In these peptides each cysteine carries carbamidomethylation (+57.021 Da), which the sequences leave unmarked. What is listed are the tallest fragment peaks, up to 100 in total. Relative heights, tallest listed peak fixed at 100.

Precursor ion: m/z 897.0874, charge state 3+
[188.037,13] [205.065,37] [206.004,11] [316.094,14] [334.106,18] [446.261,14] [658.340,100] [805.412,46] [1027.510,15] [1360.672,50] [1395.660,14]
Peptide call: GM[Oxidation]EGM[Oxidation]VAGVWAAHGEGQALFPDDAIK - low
Measured neutral mass: 2688.240 Da
Annotation:
b2 205.065
b3-H2O 316.094
b3 334.106
y4 446.261
y6 658.340
y7 805.412
y13 1360.672

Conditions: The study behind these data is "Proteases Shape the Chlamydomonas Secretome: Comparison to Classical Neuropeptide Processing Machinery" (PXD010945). Sample species: Chlamydomonas reinhardtii. enzyme=trypsin. MS instrument: Orbitrap Fusion.